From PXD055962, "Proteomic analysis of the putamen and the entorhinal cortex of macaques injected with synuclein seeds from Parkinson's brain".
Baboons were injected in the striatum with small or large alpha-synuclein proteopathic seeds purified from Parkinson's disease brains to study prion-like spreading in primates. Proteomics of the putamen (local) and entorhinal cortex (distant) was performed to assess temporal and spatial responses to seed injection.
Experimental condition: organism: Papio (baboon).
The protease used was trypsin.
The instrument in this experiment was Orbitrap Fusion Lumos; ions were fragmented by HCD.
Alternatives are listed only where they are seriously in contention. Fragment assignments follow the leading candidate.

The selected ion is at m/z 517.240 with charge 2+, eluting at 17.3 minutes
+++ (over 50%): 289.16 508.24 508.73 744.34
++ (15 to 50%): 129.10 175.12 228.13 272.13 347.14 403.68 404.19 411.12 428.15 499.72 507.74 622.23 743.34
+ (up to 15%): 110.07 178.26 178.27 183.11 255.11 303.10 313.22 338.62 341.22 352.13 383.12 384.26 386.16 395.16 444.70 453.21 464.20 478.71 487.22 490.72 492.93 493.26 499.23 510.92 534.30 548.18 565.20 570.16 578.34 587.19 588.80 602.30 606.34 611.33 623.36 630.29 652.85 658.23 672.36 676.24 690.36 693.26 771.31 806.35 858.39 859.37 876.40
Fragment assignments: y(1) at 175.12 | y(2) at 289.16 | y(3) at 428.15 | y(4) at 565.20 | y(5) at 622.23 | y(6) at 693.26 | y(6)^2 at 347.14 | y(7) at 806.35 | y(7)^2 at 403.68 | y(8)^2 at 453.21 | b(3) at 228.13 | b(4) at 341.22 | b(7) at 606.34 | y(2)-NH3 at 272.13 | y(3)-NH3 at 411.12 | y(4)-NH3 at 548.18 | y(5)-NH3^2 at 303.10 | y(6)-NH3 at 676.24 | y(6)-NH3^2 at 338.62 | y(7)-NH3^2 at 395.16 | y(8)-NH3^2 at 444.70 | a(4) at 313.22 | a(7) at 578.34 | parent-H2O^2 at 508.24 | parent-NH3^2 at 508.73 | H immonium at 110.07
Top hit: AGVLAGHDNR with an aluminium ion in place of three protons (+23.958 Da) (unlocalised), probability 90%
Precursor neutral mass: 1032.465 Da